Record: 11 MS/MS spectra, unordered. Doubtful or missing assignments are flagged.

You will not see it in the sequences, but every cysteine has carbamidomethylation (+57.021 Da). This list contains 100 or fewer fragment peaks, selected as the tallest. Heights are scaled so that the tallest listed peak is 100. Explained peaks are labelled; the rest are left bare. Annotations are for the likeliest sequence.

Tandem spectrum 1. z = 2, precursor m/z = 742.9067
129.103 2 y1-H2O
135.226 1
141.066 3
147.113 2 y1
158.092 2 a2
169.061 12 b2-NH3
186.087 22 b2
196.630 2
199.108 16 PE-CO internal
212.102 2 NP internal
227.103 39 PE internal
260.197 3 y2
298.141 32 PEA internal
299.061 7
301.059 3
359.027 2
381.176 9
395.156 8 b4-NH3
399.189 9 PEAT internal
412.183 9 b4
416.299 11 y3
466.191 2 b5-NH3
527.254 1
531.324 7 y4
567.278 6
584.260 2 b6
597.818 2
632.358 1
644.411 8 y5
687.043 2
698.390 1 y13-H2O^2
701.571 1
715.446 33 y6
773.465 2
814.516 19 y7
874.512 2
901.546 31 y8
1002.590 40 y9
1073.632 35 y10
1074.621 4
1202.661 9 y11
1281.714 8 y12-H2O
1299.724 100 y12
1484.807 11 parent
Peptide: ANPEATSVALDRLK
Posterior probability: 0.99
Also possible: none
Modified residues: none
Molecular formula: C63H109N19O22
Calculated mass: 1483.7995 Da
Precursor error: -0.4 ppm
Bonds covered: 12 of 13
Neutral mass: 1483.799 Da

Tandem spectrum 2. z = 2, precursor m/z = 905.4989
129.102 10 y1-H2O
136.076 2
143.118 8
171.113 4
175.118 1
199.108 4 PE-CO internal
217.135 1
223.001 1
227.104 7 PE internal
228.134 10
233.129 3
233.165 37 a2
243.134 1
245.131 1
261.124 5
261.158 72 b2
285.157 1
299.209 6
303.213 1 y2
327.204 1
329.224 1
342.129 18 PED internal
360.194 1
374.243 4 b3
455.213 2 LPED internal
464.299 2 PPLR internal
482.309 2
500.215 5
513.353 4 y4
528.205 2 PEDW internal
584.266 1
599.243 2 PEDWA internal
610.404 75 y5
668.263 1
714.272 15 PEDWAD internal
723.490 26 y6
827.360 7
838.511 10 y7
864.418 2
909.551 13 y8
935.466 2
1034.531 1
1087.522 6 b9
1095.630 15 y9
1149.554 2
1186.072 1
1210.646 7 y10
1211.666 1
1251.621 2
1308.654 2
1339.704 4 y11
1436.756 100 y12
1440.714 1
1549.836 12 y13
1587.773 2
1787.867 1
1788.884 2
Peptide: FLLPEDWADIPPLRK
Posterior probability: 0.99
Also possible: none
Modified residues: none
Molecular formula: C87H132N20O22
Calculated mass: 1808.9825 Da
Precursor error: +0.4 ppm
Bonds covered: 11 of 14
Neutral mass: 1808.983 Da

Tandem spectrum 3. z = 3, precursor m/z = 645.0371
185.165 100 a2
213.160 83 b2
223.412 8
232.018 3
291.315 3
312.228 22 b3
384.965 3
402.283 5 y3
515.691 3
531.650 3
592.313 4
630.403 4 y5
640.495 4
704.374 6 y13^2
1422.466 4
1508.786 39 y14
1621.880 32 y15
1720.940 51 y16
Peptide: VIVLTTTSSSAKDIDRVK
Posterior probability: 0.90
Also possible: none
Modified residues: none
Molecular formula: C83H149N23O29
Calculated mass: 1932.0892 Da
Precursor error: +0.2 ppm
Bonds covered: 6 of 17
Neutral mass: 1932.089 Da

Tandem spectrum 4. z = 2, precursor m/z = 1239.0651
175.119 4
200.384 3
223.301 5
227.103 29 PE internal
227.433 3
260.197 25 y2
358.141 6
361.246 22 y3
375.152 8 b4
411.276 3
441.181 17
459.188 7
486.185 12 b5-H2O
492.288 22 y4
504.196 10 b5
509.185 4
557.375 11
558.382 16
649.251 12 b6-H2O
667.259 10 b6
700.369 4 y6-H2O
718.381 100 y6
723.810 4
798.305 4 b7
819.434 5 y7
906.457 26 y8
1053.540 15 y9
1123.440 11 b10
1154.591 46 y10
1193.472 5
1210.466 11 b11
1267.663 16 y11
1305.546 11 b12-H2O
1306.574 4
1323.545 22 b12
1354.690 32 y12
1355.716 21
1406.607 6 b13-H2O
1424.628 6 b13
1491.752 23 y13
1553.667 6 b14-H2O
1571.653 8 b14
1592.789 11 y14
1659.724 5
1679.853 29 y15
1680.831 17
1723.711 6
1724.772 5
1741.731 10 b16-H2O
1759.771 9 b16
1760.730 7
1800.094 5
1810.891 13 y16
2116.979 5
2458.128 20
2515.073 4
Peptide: SATDEYMSTHSLTFSTPEMTLK
Posterior probability: 0.99
Also possible: none
Modified residues: none
Molecular formula: C106H165N25O39S2
Calculated mass: 2476.1138 Da
Precursor error: +0.7 ppm
Bonds covered: 16 of 21
Neutral mass: 2476.116 Da

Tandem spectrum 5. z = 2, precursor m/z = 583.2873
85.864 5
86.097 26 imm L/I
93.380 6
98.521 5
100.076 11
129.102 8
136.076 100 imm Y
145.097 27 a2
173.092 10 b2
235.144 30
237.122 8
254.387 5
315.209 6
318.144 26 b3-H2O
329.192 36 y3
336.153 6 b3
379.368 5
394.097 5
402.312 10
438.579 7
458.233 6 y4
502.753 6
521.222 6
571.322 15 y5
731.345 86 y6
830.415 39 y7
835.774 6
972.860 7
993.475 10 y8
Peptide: ATYVCIEGPR
Posterior probability: 0.99
Also possible: none
Modified residues: only the fixed ones
Molecular formula: C50H80N14O16S
Calculated mass: 1164.5597 Da
Precursor error: +0.3 ppm
Bonds covered: 6 of 9
Neutral mass: 1164.560 Da

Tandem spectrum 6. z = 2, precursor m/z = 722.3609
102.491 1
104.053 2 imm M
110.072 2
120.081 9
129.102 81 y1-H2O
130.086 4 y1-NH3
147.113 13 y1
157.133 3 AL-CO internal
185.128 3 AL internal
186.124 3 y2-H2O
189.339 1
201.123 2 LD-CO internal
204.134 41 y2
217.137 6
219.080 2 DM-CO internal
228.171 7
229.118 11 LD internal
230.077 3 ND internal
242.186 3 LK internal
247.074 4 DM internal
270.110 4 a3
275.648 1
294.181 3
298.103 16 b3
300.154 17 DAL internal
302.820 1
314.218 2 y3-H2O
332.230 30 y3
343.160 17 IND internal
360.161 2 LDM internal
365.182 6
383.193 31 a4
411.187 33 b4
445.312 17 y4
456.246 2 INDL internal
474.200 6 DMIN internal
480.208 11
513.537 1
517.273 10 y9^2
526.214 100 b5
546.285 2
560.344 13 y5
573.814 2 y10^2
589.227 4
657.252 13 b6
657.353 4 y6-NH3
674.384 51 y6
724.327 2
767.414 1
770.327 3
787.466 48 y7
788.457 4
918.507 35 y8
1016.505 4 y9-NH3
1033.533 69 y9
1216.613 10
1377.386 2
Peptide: [-17.0265]-QDALDMINDLKGK
Posterior probability: 0.99
Also possible: none
Modified residues: cyclisation to pyroglutamate on the N-terminus
Molecular formula: C61H102N16O22S
Calculated mass: 1442.7075 Da
Precursor error: -0.2 ppm
Bonds covered: 10 of 12
Neutral mass: 1442.707 Da

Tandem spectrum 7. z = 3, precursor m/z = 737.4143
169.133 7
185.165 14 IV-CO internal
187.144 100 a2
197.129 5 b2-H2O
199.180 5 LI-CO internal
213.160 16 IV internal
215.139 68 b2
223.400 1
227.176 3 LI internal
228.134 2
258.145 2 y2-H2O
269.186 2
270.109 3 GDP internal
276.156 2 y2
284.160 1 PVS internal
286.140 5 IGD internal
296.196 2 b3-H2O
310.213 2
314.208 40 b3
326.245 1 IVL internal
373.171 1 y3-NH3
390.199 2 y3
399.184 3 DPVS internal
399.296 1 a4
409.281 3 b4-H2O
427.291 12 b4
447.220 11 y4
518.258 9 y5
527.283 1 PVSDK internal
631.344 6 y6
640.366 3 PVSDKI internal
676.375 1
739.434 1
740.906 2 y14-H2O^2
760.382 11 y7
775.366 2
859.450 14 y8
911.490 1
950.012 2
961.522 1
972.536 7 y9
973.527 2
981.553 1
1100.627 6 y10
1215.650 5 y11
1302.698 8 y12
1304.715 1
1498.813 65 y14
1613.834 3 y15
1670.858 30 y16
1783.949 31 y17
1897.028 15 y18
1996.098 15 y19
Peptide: TIVLIGDPVSDKIVELAGNEK
Posterior probability: 0.99
Also possible: none
Modified residues: none
Molecular formula: C98H168N24O33
Calculated mass: 2209.2206 Da
Precursor error: +0.2 ppm
Bonds covered: 17 of 20
Neutral mass: 2209.221 Da

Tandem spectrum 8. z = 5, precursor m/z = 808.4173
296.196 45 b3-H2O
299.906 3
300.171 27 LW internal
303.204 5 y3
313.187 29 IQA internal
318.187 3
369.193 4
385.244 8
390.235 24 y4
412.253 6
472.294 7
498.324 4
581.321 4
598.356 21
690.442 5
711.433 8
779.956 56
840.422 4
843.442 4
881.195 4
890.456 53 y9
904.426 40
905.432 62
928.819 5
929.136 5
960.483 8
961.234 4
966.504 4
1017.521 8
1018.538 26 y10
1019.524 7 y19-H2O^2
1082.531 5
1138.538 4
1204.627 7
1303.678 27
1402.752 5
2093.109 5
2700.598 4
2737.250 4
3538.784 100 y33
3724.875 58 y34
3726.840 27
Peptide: LSLWGDDINKIQAGDRISVENGYINTFKGENSISVGK
Posterior probability: 0.60
Also possible: none of these [0.40]
Neutral mass: 4037.050 Da

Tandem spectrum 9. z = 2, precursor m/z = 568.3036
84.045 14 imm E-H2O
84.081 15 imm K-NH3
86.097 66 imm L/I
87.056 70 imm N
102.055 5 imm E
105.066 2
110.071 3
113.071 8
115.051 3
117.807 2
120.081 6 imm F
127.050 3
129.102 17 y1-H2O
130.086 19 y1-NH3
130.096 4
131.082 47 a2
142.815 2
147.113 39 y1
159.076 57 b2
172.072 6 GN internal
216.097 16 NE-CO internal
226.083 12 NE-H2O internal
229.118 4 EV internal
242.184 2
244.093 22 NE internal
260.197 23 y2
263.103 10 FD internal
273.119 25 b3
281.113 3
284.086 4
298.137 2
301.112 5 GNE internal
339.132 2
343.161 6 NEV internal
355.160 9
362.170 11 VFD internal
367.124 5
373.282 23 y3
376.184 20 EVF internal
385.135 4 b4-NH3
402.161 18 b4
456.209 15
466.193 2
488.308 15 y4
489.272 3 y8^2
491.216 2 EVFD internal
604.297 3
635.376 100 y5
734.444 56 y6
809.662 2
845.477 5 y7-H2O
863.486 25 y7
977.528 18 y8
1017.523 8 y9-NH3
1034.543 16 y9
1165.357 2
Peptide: TGNEVFDLLK
Posterior probability: 0.99
Also possible: none
Modified residues: none
Molecular formula: C51H82N12O17
Calculated mass: 1134.5921 Da
Precursor error: +0.5 ppm
Bonds covered: 9 of 9
Neutral mass: 1134.593 Da

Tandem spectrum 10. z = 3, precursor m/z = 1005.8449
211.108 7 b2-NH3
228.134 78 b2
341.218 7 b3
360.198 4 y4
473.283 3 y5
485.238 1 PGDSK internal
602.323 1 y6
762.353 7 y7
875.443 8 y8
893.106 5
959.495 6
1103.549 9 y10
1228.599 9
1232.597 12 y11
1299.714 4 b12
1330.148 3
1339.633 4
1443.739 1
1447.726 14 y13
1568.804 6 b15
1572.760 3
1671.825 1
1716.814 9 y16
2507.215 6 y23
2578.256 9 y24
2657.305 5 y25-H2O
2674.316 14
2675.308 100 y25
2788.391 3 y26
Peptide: LNIPAGTSIRFEPGDSKEVELCEIGGAR
Posterior probability: 0.90
Also possible: none
Modified residues: only the fixed ones
Molecular formula: C129H211N37O44S
Calculated mass: 3014.5131 Da
Precursor error: -0.1 ppm
Bonds covered: 13 of 27
Neutral mass: 3014.513 Da

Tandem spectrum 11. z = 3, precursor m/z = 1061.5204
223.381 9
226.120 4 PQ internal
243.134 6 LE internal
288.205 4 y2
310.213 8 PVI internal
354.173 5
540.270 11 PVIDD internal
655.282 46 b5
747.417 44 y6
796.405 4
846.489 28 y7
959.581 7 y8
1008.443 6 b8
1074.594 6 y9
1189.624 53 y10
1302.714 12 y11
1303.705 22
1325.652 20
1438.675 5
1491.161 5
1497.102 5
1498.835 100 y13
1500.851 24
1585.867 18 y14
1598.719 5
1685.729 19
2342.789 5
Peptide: YRGYDPQQLEESMSPVIDDLVSMQILR
Posterior probability: 0.90
Also possible: none
Modified residues: none
Molecular formula: C138H220N36O46S2
Calculated mass: 3181.5424 Da
Precursor error: -0.9 ppm
Bonds covered: 11 of 26
Neutral mass: 3181.539 Da

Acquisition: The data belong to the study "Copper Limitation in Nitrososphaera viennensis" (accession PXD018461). Sample organism: Nitrososphaera viennensis EN76. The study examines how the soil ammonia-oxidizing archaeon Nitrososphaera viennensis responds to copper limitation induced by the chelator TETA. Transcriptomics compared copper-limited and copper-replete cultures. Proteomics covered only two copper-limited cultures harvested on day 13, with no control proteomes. Protein digestion was performed with trypsin. Spectrometer: Q Exactive Plus. Multiply charged fragments may be listed at their singly charged m/z, since the data were charge-deconvoluted.